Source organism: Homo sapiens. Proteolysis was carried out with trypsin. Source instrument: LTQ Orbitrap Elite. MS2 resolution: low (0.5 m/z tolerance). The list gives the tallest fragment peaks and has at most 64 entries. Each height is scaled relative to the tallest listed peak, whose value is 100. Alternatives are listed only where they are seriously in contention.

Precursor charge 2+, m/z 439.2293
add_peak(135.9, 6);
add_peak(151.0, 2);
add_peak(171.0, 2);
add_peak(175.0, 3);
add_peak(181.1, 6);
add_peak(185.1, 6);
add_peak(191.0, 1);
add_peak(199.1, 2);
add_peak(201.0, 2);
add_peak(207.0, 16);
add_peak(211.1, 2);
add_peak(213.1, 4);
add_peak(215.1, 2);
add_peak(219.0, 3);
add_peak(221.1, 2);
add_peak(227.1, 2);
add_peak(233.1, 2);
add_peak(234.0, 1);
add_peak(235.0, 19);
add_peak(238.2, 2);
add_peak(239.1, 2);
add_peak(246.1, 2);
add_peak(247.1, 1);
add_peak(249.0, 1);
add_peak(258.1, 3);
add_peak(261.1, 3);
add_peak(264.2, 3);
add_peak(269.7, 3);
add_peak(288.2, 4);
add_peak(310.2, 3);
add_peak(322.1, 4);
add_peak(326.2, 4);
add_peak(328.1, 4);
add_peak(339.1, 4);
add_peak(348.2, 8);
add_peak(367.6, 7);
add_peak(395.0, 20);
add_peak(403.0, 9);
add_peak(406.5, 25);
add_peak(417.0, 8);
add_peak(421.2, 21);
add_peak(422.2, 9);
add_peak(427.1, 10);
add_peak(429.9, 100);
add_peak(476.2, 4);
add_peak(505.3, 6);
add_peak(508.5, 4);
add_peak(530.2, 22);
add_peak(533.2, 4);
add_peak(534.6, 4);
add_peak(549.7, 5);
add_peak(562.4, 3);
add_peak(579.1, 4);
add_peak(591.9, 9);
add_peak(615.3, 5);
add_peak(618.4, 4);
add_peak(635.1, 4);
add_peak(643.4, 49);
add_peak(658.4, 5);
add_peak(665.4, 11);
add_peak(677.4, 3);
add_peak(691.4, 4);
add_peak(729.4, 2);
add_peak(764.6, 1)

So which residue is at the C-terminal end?
R, that is, arginine.

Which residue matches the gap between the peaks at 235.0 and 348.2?
The gap equals 113.2 and corresponds to leucine or isoleucine (L/I), which has a residue mass of 113.1.

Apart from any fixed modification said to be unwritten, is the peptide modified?
Yep: a heavy SILAC label on R7.

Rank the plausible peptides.
#1 AYIDSFR[+6.0201] (prob. 0.90)

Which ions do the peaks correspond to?
181.1 -> y1, 207.0 -> a2, 235.0 -> b2, 310.2 -> y2-H2O, 322.1 -> y5(2+), 328.1 -> y2, 348.2 -> b3, 429.9 -> precursor-H2O(2+), 530.2 -> y4, 643.4 -> y5